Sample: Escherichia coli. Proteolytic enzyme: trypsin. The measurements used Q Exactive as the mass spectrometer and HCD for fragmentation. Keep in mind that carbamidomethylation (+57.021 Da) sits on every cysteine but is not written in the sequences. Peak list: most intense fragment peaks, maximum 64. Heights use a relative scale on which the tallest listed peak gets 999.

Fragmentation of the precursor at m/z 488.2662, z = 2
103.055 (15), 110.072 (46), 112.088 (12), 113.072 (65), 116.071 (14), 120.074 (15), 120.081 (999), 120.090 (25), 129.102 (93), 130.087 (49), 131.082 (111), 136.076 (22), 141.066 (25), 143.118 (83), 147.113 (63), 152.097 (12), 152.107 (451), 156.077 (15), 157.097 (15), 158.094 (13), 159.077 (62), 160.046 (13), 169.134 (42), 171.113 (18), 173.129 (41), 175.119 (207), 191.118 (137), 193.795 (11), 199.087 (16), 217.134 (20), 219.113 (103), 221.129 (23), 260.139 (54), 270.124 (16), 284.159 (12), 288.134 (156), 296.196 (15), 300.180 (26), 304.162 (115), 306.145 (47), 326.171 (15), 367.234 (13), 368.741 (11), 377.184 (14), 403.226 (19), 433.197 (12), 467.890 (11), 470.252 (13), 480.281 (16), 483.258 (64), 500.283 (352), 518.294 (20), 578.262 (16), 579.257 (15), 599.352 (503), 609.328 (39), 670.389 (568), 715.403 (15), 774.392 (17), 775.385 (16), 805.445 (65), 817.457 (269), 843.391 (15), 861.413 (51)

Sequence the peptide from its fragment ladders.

Precursor at m/z 488.2662 and 2+, hence neutral mass 974.518 Da.

y series, read from the C-terminus, beginning at water plus a proton (19.018):
y1 175.119: +156.101 = R
y2 304.162: +129.043 = E
y? 500.283: +196.121 = possibly P + V
y? 599.352: +99.069 = V
y? 670.389: +71.037 = A
y? 817.457: +147.068 = F
From the final y ion to the whole peptide (MH+): 158.07 = possibly A + S, or G + T

The b series goes from the N-terminus, and its starting value is a proton (1.007):
b2 159.077: +158.070 = possibly A + S, or G + T
b3 306.145: +147.068 = F
b4 377.184: +71.039 = A

These singly charged ions give only part of the sequence: [158.070 Da]FAV[196.121 Da]ER.

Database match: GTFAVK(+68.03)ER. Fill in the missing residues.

Gap 158.070 -> GT (158.069)
Gap 196.121 -> K(+68.03) (196.121)
Peptide mass: 974.519 Da (calculated).

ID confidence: 90%
Explained peaks:
imm(R-NH3)	112.088
imm(F)	120.081
a2	131.082
b2-H2O	141.066
internal AV-CO	143.118
y1-NH3	158.094
b2	159.077
internal AV	171.113
y1	175.119
internal FA-CO	191.118
internal FA	219.113
b3-H2O	288.134
internal VK(+68.03)	296.196
y4++	300.180
y2	304.162
b3	306.145
internal K(+68.03)E	326.171
internal AVK(+68.03)	367.234
b4	377.184
y3-NH3	483.258
y3	500.283
y4	599.352
y5	670.389
y6	817.457